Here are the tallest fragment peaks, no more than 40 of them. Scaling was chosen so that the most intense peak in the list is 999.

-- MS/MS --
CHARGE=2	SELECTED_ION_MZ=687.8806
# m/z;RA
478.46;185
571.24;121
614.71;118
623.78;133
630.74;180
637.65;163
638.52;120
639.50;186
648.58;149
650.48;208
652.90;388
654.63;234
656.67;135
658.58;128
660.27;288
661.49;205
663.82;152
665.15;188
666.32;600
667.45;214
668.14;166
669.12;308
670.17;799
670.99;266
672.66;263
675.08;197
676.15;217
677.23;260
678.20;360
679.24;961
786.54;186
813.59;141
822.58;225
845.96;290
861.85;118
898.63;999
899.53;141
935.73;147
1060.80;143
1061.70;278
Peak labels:
ion	m/z
y(6)	639.50
y(7)	786.54
y(12)^2+	637.65
b(6)-H2O	571.24
parent-H2O^2+	679.24
Call: TPSGFVFRPAPAK, probability 90%
Calculated mass: 1373.7456 Da | Precursor mass error: +0.8 ppm | Explained intensity: 15% | Bond coverage: 3 of 12 | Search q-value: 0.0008 | Protein match: MI domain-containing protein (SELMODRAFT_437322, D8QQ64) | Taxon: Selaginella moellendorffii | Precursor neutral mass: 1373.747 Da

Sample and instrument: Source organism: Selaginella moellendorffii. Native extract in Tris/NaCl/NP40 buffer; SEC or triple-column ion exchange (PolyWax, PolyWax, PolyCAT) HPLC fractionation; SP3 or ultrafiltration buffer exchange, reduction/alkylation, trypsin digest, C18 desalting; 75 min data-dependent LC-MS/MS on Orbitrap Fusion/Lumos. Sample details: run type: fraction series; material: green tissue; extract: native protein extract, size exclusion chromatography; fraction: SEC fraction 05. Proteolysis: trypsin. Which instrument? Orbitrap Fusion Lumos. Low-resolution MS/MS; allow 0.5 m/z on fragment masses.